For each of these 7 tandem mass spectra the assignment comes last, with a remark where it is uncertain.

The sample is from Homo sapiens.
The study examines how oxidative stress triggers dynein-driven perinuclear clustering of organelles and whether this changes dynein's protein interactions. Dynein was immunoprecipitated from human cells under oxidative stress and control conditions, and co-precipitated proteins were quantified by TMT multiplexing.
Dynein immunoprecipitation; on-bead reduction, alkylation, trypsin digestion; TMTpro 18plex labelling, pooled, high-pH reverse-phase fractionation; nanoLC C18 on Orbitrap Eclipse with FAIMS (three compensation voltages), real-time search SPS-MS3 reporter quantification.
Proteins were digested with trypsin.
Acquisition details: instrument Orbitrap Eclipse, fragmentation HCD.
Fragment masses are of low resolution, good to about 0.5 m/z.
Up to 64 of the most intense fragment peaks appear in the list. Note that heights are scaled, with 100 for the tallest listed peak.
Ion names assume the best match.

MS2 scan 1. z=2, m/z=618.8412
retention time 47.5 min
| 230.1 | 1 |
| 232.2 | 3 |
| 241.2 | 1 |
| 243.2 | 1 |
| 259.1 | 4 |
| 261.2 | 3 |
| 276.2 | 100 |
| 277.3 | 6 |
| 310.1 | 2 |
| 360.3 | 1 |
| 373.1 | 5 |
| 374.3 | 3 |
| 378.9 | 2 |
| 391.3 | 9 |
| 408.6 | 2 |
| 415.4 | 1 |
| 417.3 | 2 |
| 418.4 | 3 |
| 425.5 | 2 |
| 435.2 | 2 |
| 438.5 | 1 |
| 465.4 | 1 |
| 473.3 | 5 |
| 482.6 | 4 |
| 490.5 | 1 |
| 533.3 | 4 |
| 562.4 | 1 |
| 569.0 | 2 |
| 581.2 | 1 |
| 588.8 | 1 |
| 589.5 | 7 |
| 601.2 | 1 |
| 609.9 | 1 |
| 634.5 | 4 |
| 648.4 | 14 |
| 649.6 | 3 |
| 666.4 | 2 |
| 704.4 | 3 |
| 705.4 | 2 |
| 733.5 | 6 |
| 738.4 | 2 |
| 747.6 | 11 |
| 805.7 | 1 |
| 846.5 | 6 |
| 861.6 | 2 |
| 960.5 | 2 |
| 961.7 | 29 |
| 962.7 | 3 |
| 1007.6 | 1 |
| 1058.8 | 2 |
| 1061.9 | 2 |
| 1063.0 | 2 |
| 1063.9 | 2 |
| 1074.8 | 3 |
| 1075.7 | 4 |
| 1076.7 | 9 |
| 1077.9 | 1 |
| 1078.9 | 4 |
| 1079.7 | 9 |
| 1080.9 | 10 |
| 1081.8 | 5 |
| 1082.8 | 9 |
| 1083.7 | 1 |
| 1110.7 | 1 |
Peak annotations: y2-NH3+ (259.1), y2+ (276.2), y3+ (391.3), b1+ (418.4), y4-NH3+ (473.3), b2+ (533.3), y5+ (589.5), b3+ (648.4), b3+ 13C (649.6), y6+ (704.4), b4+ (747.6), b5+ (846.5), b6+ (961.7), b6+ 13C (962.7)
Assignment: (tmtpro)-IDDVVN(deam)TR
Probability correct: 0.99
Other candidates: nothing close
Chemical formula: C46[13C]7H90N12[15N]2O19
Calculated monoisotopic mass: 1235.6682 Da
Matched intensity: 59%
Order not shown by the fragments: T7-R8

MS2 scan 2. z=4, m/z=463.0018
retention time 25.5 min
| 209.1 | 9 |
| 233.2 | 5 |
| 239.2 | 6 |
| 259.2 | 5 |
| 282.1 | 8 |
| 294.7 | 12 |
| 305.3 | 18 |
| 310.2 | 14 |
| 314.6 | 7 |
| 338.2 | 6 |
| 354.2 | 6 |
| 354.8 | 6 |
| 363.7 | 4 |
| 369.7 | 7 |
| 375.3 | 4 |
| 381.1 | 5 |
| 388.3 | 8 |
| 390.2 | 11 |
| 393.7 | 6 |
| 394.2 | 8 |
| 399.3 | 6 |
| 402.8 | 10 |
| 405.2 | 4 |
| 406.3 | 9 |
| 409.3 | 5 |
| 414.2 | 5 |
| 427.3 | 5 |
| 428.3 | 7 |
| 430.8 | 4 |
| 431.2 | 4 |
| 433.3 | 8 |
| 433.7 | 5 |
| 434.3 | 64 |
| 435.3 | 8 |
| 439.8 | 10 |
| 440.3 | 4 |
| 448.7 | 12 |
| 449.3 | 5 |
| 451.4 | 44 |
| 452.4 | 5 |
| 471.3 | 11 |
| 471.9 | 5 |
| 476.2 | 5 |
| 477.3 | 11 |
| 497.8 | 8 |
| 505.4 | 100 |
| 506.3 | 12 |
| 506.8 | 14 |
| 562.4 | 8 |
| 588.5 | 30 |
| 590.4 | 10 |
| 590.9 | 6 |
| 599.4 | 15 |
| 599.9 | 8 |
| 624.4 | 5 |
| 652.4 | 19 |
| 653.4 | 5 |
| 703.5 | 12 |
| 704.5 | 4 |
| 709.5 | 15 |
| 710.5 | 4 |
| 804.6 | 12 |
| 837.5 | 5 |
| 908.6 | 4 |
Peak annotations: y2++ (294.7), y4++ (402.8), a1+ (406.3), b1+ (434.3), b1+ 13C (435.3), y1+ (451.4), y1+ 13C (452.4), y5++ (471.3), a2+ (477.3), b2+ (505.4), b2+ 13C (506.3), y6++ (506.8), y2+ (588.5), y8-H2O++ (590.4), y8++ (599.4), a3+ (624.4), b3+ (652.4), b3+ 13C (653.4), y3+ (703.5), y3+ 13C (704.5), b4+ (709.5), b4+ 13C (710.5), y4+ (804.6), b5+ (837.5), b6+ (908.6)
Assignment: (tmtpro)-EAFGQAHTN(deam)HK(tmtpro)
Probability correct: 0.99
Other candidates: nothing close
Chemical formula: C69[13C]14H127N19[15N]4O24
Calculated monoisotopic mass: 1847.9775 Da
Matched intensity: 62%
Order not shown by the fragments: none

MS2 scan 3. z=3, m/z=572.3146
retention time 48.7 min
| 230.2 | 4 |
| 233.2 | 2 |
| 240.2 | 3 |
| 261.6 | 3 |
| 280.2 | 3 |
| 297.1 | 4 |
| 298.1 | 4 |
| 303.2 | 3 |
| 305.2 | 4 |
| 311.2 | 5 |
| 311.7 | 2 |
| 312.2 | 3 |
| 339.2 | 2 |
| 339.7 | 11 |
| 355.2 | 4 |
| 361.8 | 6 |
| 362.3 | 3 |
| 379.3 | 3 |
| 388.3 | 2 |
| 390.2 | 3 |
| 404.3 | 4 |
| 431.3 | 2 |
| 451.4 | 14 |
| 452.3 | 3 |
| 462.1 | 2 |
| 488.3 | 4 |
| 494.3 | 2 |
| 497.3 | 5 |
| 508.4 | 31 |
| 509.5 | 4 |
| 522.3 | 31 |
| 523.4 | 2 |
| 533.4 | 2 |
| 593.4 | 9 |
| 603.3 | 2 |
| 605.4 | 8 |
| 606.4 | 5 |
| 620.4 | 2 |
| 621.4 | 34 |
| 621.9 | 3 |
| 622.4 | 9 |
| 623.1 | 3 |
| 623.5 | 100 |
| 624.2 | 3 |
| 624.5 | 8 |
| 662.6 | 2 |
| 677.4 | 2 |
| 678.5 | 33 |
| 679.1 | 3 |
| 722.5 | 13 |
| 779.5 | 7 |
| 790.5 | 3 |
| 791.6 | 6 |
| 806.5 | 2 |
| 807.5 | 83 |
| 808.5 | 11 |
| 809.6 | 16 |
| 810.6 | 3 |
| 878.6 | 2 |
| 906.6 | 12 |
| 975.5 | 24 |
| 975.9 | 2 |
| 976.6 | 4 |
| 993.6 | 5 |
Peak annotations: b4++ (339.7), b1+ (362.3), b5++ (404.3), y1+ (451.4), y1+ 13C (452.3), a2+ (494.3), y2+ (508.4), y2+ 13C (509.5), b2+ (522.3), b2+ 13C (523.4), a3+ (593.4), y3-H2O+ (605.4), b3+ (621.4), y3+ (623.5), b4+ (678.5), y4+ (722.5), y5-H2O+ (791.6), b5+ (807.5), b5+ 13C (808.5), y5+ (809.6), y5+ 13C (810.6), b6+ (906.6), b7-H2O+ (975.5), b7+ (993.6)
Assignment: (tmtpro)-GC(cam)VGEVSVN(deam)GK(tmtpro)
Probability correct: 0.98
Other candidates: nothing close
Chemical formula: C60[13C]14H125N15[15N]4O24S
Calculated monoisotopic mass: 1713.9217 Da
Matched intensity: 77%
Order not shown by the fragments: none

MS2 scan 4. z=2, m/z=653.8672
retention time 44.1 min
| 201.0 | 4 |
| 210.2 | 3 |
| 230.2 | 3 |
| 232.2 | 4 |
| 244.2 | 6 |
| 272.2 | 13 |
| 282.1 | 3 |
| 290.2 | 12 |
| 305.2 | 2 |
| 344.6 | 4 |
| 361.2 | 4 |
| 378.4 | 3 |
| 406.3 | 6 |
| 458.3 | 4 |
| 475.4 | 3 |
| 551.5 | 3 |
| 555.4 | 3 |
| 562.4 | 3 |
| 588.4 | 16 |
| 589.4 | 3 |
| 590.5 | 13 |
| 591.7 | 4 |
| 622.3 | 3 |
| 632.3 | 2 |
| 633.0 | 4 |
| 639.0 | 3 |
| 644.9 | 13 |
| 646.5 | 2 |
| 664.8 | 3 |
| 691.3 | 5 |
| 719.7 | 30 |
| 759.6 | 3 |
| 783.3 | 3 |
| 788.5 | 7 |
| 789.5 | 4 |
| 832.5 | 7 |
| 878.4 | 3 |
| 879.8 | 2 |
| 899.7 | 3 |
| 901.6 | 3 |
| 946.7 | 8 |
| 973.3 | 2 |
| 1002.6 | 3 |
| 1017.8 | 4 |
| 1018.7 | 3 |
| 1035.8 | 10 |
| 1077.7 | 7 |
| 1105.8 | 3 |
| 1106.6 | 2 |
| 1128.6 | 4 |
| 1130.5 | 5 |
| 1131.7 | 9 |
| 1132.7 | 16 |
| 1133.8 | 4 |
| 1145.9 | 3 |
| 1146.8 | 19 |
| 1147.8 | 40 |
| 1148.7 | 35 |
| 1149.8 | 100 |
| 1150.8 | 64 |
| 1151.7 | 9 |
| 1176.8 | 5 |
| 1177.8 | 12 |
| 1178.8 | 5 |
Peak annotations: y2-H2O+ (272.2), y2+ (290.2), y3+ (361.2), a1+ (378.4), b1+ (406.3), y4-NH3+ (458.3), a3+ (562.4), y5+ (588.4), y5+ 13C (589.4), b3+ (590.5), p-H2O++ (644.9), b4+ (719.7), y7+ (788.5), y7+ 13C (789.5), b5+ (832.5), y8+ (901.6), b6+ (946.7), b8+ (1132.7), b8+ 13C (1133.8)
Assignment: (tmtpro)-TLAEINAN(deam)R
Probability correct: 0.98
Other candidates: nothing close
Chemical formula: C49[13C]7H96N14[15N]2O19
Calculated monoisotopic mass: 1305.7213 Da
Matched intensity: 29%
Order not shown by the fragments: none

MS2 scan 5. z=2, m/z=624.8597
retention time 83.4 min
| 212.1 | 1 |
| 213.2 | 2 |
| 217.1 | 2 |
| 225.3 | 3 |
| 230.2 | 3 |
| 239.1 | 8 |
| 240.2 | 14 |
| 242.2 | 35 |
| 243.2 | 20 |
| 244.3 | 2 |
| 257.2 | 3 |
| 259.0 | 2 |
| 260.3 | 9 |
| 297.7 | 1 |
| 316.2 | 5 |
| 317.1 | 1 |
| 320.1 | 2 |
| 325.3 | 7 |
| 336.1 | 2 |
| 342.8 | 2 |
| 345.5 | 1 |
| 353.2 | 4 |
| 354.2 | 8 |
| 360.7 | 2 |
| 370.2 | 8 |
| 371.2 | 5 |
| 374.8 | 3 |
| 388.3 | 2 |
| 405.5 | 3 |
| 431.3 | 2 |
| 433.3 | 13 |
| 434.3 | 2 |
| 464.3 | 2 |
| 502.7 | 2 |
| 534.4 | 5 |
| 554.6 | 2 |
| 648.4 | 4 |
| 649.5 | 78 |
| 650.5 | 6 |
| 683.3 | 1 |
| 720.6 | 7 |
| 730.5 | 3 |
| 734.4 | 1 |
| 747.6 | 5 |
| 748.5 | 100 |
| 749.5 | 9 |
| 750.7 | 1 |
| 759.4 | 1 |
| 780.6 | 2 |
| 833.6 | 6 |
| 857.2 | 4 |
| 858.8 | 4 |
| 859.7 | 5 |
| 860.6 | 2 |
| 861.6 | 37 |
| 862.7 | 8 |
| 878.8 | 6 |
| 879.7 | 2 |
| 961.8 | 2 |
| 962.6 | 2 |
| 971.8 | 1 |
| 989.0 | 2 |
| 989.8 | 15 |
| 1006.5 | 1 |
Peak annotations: y2-H2O+ (242.2), y2+ (260.3), y3+ (388.3), a1+ (405.5), b1+ (433.3), b1+ 13C (434.3), b2+ (534.4), b3+ (649.5), b3+ 13C (650.5), a4+ (720.6), b4-H2O+ (730.5), b4+ (748.5), b4+ 13C (749.5), a5+ (833.6), b5+ (861.6), b5+ 13C (862.7), b6+ (989.8)
Assignment: (tmtpro)-QTDVLQQL
Probability correct: 0.99
Other candidates: nothing close
Chemical formula: C48[13C]7H94N12[15N]2O18
Calculated monoisotopic mass: 1247.7046 Da
Matched intensity: 67%
Order not shown by the fragments: Q7-L8

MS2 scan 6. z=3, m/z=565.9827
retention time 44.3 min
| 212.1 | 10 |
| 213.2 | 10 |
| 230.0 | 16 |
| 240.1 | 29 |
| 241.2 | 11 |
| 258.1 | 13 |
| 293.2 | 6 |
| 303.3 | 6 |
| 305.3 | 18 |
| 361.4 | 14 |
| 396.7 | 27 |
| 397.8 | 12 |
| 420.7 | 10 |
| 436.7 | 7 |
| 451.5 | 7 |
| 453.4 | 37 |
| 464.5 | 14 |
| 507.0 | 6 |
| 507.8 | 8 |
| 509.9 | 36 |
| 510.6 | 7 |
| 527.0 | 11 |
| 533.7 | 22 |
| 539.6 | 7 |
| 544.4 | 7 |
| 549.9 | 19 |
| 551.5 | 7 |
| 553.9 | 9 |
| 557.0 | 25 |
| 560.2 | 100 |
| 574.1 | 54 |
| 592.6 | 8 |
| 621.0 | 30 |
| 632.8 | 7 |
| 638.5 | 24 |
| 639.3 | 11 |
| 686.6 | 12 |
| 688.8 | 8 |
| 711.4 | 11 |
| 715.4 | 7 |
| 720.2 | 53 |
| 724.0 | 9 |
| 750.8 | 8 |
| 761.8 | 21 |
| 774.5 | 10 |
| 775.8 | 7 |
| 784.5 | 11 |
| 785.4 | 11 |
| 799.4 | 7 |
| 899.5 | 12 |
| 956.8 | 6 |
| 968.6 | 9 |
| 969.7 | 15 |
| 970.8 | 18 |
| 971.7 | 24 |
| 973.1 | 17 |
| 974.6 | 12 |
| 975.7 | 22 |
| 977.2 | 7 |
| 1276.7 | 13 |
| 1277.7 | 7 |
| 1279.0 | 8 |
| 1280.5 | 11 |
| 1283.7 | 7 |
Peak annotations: a2+ (230.0), b2-H2O+ (240.1), b2+ (258.1), y3++ (361.4), y5++ (453.4), y6++ (509.9), p-H2O+++ (560.2), y7++ (574.1), y8++ (638.5), y9++ (720.2), b10++ (761.8), y4-H2O+ (774.5), y10++ (784.5), b8+ (975.7)
Assignment: QEYEQLIAK(tmtpro)NR
Probability correct: 0.99
Other candidates: nothing close
Chemical formula: C68[13C]7H123N19[15N]2O23
Calculated monoisotopic mass: 1694.9276 Da
Matched intensity: 44%
Order not shown by the fragments: I7-A8, K9-N10

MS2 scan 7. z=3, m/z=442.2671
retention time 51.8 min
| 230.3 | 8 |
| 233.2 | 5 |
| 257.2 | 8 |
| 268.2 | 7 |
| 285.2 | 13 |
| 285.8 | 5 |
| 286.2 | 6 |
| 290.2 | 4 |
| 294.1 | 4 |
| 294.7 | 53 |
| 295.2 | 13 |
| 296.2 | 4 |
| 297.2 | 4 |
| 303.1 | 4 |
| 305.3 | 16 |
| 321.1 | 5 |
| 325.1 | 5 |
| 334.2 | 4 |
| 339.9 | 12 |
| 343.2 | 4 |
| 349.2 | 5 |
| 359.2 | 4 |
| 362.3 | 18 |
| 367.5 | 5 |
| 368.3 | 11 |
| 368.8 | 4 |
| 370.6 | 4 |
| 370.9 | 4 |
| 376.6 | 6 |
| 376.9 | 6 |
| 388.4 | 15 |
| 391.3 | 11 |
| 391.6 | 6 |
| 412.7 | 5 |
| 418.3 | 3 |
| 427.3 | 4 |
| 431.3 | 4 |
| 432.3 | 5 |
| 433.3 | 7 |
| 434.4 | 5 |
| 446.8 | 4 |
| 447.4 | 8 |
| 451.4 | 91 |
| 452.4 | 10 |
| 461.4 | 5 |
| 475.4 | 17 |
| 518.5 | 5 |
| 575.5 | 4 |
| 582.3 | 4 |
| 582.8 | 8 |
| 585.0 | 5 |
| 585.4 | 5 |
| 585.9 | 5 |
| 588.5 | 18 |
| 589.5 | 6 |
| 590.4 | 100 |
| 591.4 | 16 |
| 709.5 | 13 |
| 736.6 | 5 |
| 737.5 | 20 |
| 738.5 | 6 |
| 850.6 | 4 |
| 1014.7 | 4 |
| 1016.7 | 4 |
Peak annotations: y4++ (294.7), y5++ (368.3), y3+ (432.3), b4++ (446.8), b6++ (575.5), y4+ (588.5), b3+ (736.6)
Assignment: (tmtpro)-FHFRRTR selected as M+1
Probability correct: 0.50
Other candidates: nothing close